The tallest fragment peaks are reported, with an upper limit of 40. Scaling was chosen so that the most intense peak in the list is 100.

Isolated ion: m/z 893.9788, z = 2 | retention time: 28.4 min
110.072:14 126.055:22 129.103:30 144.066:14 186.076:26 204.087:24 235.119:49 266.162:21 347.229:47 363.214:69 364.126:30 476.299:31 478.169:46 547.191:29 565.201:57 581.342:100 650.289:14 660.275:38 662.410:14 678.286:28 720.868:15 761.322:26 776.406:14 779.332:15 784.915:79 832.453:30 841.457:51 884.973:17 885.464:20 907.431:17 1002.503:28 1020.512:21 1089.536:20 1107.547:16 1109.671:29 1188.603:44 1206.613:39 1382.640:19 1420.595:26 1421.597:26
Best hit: [Gln->pyro-Glu]-QDHNSITKLSVPHKLS (99%)
Modified residues: cyclisation to pyroglutamate on the N-terminus; Monoisotopic mass: 1785.9373 Da; Share of listed intensity explained: 84%; Cleavages seen: 12 of 15; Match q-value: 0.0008; Protein's organism: Diaphorina citri; Neutral mass: 1785.943 Da
Annotated peaks: immonium H = 110.072; int(PH) = 235.119; int(HK) = 266.162; y3 = 347.229; int(PHK) = 363.214; b3 = 364.126; int(PHKL) = 476.299; b4 = 478.169; b5-H2O = 547.191; b5 = 565.201; y5 = 581.342; a6 = 650.289; b6-H2O = 660.275; b6 = 678.286; b13(2+) = 720.868; b7-H2O = 761.322; b14-NH3(2+) = 776.406; b7 = 779.332; b14(2+) = 784.915; b15-H2O(2+) = 832.453; b15(2+) = 841.457; precursor-H2O(2+) = 884.973; precursor-NH3(2+) = 885.464; b8 = 907.431; b9-H2O = 1002.503; b9 = 1020.512; b10-H2O = 1089.536; b10 = 1107.547; y10 = 1109.671; b11-H2O = 1188.603; b11 = 1206.613

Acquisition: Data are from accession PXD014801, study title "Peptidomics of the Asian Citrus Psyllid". The sample comes from Diaphorina citri. The peptides were analyzed without enzymatic digestion. Acquisition was done on Orbitrap Fusion Lumos.